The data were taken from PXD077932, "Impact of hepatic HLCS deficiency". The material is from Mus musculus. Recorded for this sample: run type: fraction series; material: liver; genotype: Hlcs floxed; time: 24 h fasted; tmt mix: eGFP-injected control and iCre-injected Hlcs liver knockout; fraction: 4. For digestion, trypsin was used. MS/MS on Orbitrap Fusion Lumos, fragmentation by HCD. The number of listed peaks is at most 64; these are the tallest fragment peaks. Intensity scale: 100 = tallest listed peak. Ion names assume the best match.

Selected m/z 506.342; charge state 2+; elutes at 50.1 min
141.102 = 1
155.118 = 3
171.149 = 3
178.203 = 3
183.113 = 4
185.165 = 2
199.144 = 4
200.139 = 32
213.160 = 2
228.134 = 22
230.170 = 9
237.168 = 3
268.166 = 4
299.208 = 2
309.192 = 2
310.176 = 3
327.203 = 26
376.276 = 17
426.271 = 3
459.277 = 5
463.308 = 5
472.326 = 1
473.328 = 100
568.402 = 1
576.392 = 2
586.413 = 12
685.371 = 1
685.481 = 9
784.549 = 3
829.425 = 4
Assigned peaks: y1 +K[TMT6plex] = 376.276, y2 +P = 473.328, y3 +I = 586.413, y4 +V = 685.481, y5 +V = 784.549, b2 +NL = 228.134, b3 +V = 327.203, b4 +V = 426.271, y3-H2O = 568.402, b3-H2O = 309.192, b3-NH3 = 310.176, a2 = 200.139, a3 = 299.208, internal VV-CO = 171.149, internal LV-CO = 185.165, internal VV = 199.144, internal LV = 213.160, whole tag = 230.170
Potential peptides:
1. NLVVIPK[TMT6plex]	very strong, 99%
Monoisotopic mass: 1010.6691 Da | Cleavages seen: 5 of 6 | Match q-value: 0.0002 | Protein: Aldo-keto reductase family 1 member B1 (Akr1b1, P45376) | Species: Mus musculus | Precursor neutral mass: 1010.669 Da